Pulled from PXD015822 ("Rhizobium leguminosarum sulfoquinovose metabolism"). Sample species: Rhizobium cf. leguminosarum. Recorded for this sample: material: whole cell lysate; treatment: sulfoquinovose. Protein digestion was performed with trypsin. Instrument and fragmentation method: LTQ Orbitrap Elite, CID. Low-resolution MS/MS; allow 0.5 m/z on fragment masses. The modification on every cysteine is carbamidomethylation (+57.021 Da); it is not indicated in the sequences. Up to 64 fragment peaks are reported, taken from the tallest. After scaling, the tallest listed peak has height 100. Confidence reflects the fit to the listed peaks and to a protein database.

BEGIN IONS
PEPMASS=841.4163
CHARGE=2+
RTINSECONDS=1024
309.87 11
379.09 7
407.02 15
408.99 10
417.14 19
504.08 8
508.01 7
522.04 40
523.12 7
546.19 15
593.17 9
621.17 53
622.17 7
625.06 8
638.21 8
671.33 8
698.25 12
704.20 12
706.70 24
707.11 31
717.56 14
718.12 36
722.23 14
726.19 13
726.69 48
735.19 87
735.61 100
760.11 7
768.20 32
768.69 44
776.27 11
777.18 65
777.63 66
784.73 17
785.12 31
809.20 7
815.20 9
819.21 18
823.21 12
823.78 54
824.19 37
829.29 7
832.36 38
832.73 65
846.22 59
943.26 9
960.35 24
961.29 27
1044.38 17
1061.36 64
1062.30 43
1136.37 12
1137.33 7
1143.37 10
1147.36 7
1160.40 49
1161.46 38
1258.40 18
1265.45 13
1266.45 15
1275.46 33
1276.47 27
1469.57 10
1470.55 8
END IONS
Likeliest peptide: IVGHDVTNGNEEGGRK (near certain, 99%)
Modifications: none | Molecular formula: C68H112N24O26 | Calculated monoisotopic mass: 1680.8180 Da | Error: +0.1 ppm | Matched intensity: 58% | Bond coverage: 11 of 15 | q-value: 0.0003 | Precursor neutral mass: 1680.818 Da | Residues the ladder does not order: G9-E11, G13-R15
Labelled peaks: 417.14 -> y_4+; 546.19 -> y_5+; 846.22 -> y_8+; 960.35 -> y_9+; 1061.36 -> y_10+; 1160.40 -> y_11+; 1275.46 -> y_12+; 638.21 -> y_12++; 707.11 -> y_13++; 1469.57 -> y_14+; 735.61 -> y_14++; 785.12 -> y_15++; 407.02 -> b_4+; 522.04 -> b_5+; 621.17 -> b_6+; 722.23 -> b_7+; 1136.37 -> b_11+; 1265.45 -> b_12+; 768.20 -> b_15++; 829.29 -> y_8-NH3+; 943.26 -> y_9-NH3+; 1044.38 -> y_10-NH3+; 1143.37 -> y_11-NH3+; 1258.40 -> y_12-NH3+; 726.19 -> y_14-H2O++; 504.08 -> b_5-H2O+; 704.20 -> b_7-H2O+; 819.21 -> b_8-NH3+; 379.09 -> a_4+; 593.17 -> a_6+; 832.73 -> p-H2O++; 523.12 -> b_5+ iso1; 622.17 -> b_6+ iso1; 1062.30 -> y_10+ iso1; 1137.33 -> b_11+ iso1; 1161.46 -> y_11+ iso1; 1276.47 -> y_12+ iso1; 1470.55 -> y_14+ iso1